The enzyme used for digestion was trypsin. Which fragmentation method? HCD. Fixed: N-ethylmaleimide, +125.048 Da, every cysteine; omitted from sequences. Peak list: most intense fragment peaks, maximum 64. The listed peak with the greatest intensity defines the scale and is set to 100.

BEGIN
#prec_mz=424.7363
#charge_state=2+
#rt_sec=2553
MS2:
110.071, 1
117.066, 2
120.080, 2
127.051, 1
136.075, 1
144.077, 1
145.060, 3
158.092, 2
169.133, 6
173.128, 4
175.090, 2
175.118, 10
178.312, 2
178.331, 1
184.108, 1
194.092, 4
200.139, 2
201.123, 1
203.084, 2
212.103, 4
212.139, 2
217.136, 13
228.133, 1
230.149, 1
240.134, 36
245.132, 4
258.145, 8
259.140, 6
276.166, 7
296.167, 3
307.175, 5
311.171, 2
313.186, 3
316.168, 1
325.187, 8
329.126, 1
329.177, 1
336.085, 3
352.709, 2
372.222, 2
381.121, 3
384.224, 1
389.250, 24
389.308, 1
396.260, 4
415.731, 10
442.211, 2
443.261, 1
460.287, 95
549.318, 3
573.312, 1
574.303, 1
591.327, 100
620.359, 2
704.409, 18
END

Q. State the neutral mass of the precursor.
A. Computed: 847.458 Da. Method: (m/z − 1.00728) × 2.

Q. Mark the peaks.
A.
  175.118 y1
  276.166 y2
  389.250 y3
  460.287 y4
  591.327 y5
  296.167 y5++
  704.409 y6
  352.709 y6++
  145.060 b2
  258.145 b3
  158.092 y1-NH3
  259.140 y2-NH3
  372.222 y3-NH3
  443.261 y4-NH3
  574.303 y5-NH3
  127.051 b2-H2O
  240.134 b3-H2O
  442.211 b5-H2O
  117.066 a2
  230.149 a3
  415.731 prec-H2O++
  173.128 internal SL-CO
  175.090 internal MA-CO
  201.123 internal SL
  203.084 internal MA
  217.136 internal LM-CO
  245.132 internal LM
  316.168 internal LMA

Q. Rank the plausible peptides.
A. GSLMAITR
How sure: confident

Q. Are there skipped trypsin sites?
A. Zero missed sites.